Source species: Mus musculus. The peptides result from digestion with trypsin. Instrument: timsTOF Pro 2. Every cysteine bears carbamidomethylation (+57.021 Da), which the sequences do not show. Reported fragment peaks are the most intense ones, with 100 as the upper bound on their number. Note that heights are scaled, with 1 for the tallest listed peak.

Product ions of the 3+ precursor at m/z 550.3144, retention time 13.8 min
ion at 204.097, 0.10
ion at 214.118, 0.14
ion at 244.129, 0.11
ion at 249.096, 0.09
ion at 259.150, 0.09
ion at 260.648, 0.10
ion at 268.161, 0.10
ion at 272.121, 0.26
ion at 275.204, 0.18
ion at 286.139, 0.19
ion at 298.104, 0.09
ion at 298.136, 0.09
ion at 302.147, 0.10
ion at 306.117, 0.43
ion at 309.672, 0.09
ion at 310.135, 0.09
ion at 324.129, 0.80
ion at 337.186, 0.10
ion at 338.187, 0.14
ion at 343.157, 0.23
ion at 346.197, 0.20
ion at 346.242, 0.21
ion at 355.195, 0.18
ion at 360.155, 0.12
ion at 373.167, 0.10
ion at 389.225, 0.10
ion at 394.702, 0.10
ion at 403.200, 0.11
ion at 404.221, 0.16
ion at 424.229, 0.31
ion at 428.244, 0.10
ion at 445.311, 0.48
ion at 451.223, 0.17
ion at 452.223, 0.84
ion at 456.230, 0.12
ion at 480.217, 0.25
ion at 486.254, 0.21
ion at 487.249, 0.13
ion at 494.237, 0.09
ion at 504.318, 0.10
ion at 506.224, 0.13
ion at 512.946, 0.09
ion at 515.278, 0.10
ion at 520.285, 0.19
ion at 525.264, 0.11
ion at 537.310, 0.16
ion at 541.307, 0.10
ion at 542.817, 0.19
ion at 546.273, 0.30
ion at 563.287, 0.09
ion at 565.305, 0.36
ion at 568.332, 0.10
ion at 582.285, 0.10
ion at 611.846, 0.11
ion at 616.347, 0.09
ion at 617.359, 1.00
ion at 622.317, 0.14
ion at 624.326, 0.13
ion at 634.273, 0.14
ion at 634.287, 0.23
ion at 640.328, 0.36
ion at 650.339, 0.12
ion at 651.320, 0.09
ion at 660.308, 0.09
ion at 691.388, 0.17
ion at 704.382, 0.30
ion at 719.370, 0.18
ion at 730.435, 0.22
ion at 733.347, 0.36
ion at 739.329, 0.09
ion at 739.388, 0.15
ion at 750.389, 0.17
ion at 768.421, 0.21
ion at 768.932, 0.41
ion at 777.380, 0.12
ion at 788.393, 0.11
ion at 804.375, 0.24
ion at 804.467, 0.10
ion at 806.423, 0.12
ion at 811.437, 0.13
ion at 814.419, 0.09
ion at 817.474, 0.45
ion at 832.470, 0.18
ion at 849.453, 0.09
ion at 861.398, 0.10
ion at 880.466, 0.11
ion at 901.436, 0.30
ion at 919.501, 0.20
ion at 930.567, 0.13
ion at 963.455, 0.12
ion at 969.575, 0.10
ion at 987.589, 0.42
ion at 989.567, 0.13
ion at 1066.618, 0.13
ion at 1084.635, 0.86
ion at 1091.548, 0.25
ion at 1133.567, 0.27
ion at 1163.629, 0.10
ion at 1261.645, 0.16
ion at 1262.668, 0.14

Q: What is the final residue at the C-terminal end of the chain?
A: Lysine [K].

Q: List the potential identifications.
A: IKGEHPGLSIGDVAKK
Probability: 99%
Other possibilities: none in contention

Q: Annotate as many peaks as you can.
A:
int. GDV 272.121
y2 275.204
int. IGD 286.139
int. GEH-H2O 306.117
int. GEH 324.129
int. GDVA 343.157
y3 346.242
int. PGLS 355.195
int. SIGD 373.167
b4 428.244
y4 445.311
int. KGEH 452.223
a5 537.310
y11++ 542.817
b5 565.305
y6 617.359
a7 691.388
y14++ 704.382
b7 719.370
y7 730.435
y15++ 768.421
a8 804.467
y8 817.474
b8 832.470
b9 919.501
y9 930.567
y10-H2O 969.575
y10 987.589
y11-H2O 1066.618
y11 1084.635

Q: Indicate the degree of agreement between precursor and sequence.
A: Computed m/z 550.3175, giving -5.7 ppm error.